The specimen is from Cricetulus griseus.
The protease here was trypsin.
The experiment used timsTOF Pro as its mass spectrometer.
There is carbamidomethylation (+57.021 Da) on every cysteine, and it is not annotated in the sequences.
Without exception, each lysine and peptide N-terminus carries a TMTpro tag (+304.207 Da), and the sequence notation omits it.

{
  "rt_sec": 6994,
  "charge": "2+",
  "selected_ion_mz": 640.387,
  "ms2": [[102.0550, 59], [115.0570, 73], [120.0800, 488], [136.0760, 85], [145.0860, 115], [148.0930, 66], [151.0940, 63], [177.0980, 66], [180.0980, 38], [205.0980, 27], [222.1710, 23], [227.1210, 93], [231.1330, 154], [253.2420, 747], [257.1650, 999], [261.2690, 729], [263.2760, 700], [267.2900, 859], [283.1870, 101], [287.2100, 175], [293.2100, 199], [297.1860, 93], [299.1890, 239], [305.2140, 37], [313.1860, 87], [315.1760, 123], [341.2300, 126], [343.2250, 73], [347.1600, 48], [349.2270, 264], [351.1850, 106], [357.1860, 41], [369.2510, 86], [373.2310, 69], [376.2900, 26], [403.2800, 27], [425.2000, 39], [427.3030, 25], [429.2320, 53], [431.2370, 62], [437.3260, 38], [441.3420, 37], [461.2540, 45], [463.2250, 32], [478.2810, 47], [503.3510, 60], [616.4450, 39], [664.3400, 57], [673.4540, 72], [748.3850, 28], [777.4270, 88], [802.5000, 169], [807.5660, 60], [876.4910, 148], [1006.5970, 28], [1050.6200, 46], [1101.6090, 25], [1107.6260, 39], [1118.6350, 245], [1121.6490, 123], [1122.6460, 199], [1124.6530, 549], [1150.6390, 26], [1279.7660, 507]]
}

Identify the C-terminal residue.
Arginine, i.e. R.

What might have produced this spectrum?
VVLGEFGVR
Match confidence: high, 99%

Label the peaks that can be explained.
102.06,Imm-E
120.08,Imm-F
231.13,y4-NH3++
257.17,y2-NH3
305.21,cleaved tag
376.29,a1
461.25,y4-NH3
478.28,y4
503.35,b2
616.45,b3
664.34,y6
673.45,b4
777.43,y7
802.50,b5
876.49,y8
1006.60,b7
1279.77,precursor

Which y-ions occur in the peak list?
y4, y6, y7 and y8.

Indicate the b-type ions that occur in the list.
b2, b3, b4, b5 and b7.

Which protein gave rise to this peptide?
DNA-directed RNA polymerases I and III subunit RPAC1 (Polr1c, A0A061IQH8), residues 14 to 22.